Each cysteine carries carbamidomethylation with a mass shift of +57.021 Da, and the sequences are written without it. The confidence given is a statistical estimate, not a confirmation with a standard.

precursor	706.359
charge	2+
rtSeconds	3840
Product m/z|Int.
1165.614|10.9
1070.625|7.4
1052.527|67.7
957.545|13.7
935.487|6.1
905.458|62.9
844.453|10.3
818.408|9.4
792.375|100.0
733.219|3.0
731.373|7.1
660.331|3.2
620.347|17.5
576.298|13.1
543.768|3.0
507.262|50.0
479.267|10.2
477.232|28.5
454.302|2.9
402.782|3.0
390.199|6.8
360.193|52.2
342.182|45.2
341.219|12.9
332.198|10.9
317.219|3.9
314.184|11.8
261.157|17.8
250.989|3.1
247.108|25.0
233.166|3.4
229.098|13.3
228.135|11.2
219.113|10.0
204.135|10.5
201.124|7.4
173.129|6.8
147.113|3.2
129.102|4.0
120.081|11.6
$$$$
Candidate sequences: {"[+42.0106]-FAVFLSEVSENK": "secure, 99%"}
Modified residues: acetylation on the N-terminus
Molecular formula: C65H98N14O21
Intensity explained: 76%
Neutral mass: 1410.703 Da
Order taken from the database: F1-V3, S6-E7
Labelled peaks: y7 (792.375), y9 (1052.527), y8 (905.458), b3 (360.193), b4 (507.262), b3-H2O (342.182), y4 (477.232), y2 (261.157), b5 (620.347), y5 (576.298), imm(F) (120.081), a3 (332.198), a4 (479.267), b7-H2O (818.408), LS internal (201.124), y3 (390.199), LS-CO internal (173.129), b8 (935.487), y1-H2O (129.102), y1 (147.113)

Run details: In terms of species, the sample is from Homo sapiens. Cleaved with trypsin. Fragmentation was done with HCD.